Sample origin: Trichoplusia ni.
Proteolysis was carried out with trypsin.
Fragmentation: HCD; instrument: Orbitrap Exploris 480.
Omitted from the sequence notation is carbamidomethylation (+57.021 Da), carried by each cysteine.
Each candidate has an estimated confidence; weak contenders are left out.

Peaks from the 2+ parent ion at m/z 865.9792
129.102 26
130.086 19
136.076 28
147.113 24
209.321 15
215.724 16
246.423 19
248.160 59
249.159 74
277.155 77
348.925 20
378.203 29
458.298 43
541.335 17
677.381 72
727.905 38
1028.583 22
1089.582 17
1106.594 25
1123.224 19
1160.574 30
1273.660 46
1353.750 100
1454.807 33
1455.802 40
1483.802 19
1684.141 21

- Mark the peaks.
  147.113 [y1 +K], 248.160 [y2 +T], 458.298 [y4 +PL], 1028.583 [y8], 1353.750 [y11 +PDL], 677.381 [y11(2+)], 1454.807 [y12 +T], 727.905 [y12(2+)], 277.155 [b2 +YL], 378.203 [b3 +T], 1160.574 [b9], 1273.660 [b10 +I], 1483.802 [b12 +PL], 129.102 [y1-H2O], 130.086 [y1-NH3], 249.159 [a2], 1455.802 [a12], 136.076 [imm. Y]

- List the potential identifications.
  {"YLTPDLWRDIPLTK": 0.99}

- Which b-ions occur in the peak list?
  b2, b3, b9, b10 and b12.

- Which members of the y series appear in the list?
  y1, y2, y4, y8, y11 and y12.

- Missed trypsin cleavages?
  1, located after R8.